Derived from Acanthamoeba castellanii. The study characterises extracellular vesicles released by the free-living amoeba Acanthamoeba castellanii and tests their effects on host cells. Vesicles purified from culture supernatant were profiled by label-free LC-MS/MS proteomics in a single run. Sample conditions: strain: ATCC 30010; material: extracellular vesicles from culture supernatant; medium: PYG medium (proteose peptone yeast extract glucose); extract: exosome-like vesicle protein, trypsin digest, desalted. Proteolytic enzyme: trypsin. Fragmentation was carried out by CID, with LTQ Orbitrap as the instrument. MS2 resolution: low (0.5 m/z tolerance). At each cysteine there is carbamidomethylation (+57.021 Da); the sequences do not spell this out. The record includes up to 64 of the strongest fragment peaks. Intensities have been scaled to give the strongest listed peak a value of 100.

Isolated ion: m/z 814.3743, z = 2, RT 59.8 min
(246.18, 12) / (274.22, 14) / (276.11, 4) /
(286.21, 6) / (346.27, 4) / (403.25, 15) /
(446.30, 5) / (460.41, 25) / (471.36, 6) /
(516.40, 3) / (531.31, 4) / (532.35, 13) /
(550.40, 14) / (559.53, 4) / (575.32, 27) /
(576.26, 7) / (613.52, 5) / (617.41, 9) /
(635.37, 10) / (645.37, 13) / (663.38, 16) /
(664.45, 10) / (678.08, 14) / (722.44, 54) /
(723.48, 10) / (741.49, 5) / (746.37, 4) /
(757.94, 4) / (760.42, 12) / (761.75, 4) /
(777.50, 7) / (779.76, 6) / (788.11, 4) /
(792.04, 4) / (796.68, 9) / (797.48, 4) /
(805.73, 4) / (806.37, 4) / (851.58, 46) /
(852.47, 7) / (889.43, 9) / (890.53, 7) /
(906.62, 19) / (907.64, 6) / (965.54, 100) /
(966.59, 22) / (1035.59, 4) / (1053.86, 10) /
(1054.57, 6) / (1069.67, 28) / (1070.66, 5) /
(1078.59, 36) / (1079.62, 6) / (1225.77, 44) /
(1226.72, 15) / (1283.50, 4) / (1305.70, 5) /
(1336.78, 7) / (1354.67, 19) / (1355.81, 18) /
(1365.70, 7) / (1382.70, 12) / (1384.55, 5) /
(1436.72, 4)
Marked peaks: 246.18 [a2 or y2]; 274.22 [b2]; 403.25 [b3]; 460.41 [y4]; 532.35 [b4-H2O]; 550.40 [b4]; 575.32 [y5]; 576.26 [y5 M+1]; 613.52 [y10++]; 635.37 [a5]; 645.37 [b5-H2O]; 663.38 [b5]; 678.08 [y11++]; 722.44 [y6]; 723.48 [y6 M+1]; 760.42 [b6-NH3]; 777.50 [b6]; 851.58 [y7]; 852.47 [y7 M+1]; 889.43 [b7-NH3]; 906.62 [b7]; 907.64 [b7 M+1]; 965.54 [y8]; 966.59 [y8 M+1]; 1035.59 [b8-H2O]; 1078.59 [y9]; 1079.62 [y9 M+1]; 1225.77 [y10]; 1226.72 [y10 M+1]; 1283.50 [b10]; 1336.78 [y11-H2O]; 1354.67 [y11]; 1355.81 [y11 M+1]; 1365.70 [b11-NH3]; 1382.70 [b11]; 1436.72 [b12-NH3]
Peptide call: SWEFLNEFDDVAR [0.99]
PTMs: none
Mass error: +1.6 ppm
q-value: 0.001
Termini: one end was not made by the enzyme